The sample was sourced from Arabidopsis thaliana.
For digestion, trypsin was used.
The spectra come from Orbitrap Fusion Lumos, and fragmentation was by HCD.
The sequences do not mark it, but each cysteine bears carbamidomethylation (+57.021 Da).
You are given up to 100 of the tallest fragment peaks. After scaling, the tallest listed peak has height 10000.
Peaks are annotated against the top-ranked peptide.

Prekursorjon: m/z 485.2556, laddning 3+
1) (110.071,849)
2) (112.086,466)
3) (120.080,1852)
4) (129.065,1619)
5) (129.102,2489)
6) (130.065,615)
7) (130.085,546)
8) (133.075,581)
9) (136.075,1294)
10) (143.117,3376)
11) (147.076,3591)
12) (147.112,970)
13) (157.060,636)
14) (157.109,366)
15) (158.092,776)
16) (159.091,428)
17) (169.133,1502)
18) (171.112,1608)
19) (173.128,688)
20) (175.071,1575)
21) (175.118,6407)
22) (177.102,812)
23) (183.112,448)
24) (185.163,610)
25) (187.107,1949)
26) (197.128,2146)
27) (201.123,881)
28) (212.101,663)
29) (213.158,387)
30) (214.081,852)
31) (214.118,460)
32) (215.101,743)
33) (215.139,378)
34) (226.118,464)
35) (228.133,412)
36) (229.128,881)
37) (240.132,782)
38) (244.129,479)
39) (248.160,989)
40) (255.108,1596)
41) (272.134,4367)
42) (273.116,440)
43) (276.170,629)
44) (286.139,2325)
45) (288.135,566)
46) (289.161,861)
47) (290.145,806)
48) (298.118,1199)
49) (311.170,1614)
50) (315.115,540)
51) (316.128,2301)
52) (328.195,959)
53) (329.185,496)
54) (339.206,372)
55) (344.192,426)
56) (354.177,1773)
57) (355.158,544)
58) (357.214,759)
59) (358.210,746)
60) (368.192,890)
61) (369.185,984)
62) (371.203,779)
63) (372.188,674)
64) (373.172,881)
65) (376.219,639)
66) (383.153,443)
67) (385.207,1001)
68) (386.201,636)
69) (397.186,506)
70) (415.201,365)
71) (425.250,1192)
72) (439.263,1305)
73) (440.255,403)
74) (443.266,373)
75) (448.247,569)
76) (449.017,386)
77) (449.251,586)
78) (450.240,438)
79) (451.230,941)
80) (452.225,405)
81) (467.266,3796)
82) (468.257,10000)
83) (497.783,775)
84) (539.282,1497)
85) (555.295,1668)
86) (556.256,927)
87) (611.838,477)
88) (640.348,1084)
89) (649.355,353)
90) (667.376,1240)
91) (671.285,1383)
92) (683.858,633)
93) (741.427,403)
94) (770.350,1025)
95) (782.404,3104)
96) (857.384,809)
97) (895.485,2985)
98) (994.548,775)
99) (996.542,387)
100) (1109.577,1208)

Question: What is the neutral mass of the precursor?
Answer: Result 1452.745 Da; calc: (m/z − 1.00728) × 3.

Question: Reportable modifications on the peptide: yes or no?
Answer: No, none to report.

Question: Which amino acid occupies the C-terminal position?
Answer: It is lysine (K).

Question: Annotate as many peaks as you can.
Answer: y1 +K = 147.112; y2 +T = 248.160; y3 +Q = 376.219; y4 +Y = 539.282; y5 +K = 667.376; y6 +D = 782.404; y7 +I = 895.485; y7++ = 448.247; y8 +V = 994.548; y8++ = 497.783; y9 +D = 1109.577; y9++ = 555.295; y10++ +I = 611.838; y11++ +G = 640.348; y12++ +S = 683.858; b2 +SS = 175.071; y1-H2O = 129.102; y1-NH3 = 130.085; y3-H2O = 358.210; b2-H2O = 157.060; b3-H2O = 214.081; a2 = 147.076; internal GID = 286.139; internal IDK = 357.214; internal SGID = 373.172; internal GIDV = 385.207; immonium Y = 136.075

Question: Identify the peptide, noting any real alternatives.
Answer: SSGIDVIDKYQTK (99%)

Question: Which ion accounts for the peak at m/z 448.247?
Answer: m/z 448.247: y7++, the last 7 residues (IDKYQTK), charge 2+.

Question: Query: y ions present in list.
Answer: y1, y2, y3, y4, y5, y6, y7, y8, y9, y10, y11 and y12.

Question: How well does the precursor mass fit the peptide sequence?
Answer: Calc. m/z 485.2560, error -0.7 ppm.